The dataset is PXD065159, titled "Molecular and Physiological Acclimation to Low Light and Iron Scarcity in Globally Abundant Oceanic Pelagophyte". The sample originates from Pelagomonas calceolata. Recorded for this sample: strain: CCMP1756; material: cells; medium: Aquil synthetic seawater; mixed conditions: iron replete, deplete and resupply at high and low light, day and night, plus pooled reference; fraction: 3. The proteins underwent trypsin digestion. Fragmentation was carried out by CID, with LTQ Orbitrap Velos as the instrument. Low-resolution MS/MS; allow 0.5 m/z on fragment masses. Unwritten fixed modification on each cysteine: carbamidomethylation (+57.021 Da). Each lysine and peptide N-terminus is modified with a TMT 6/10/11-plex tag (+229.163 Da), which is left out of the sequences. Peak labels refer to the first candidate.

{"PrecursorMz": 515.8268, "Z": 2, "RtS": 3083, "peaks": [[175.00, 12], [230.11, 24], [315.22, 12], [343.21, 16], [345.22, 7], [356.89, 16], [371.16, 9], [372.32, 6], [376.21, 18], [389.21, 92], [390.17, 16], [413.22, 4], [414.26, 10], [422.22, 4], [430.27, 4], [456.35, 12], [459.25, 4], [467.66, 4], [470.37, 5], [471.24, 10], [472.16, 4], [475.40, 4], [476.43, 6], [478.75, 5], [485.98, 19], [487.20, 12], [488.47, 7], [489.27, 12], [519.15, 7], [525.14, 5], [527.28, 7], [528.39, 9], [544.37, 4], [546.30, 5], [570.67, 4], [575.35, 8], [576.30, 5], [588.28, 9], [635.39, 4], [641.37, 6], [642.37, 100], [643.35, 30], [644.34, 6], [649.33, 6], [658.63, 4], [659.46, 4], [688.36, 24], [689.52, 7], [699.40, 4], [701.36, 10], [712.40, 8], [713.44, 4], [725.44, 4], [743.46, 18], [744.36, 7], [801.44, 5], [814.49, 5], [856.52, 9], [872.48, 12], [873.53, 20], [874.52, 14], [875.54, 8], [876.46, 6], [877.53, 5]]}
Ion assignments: 175.00 y1; 389.21 y3; 575.35 y5; 688.36 y6; 343.21 b1; 456.35 b2; 527.28 b3; 642.37 b4; 743.46 b5; 856.52 b6; 371.16 y3-H2O; 725.44 b5-H2O; 315.22 a1; 390.17 y3 isotope; 643.35 b4 isotope; 689.52 y6 isotope; 744.36 b5 isotope
Match: IIADTLR
Posterior probability: 0.98
Formula: C43[13C]4H84N11[15N]O13 | Monoisotopic mass: 1029.6385 Da | Error: +0.5 ppm | Explained intensity: 51% | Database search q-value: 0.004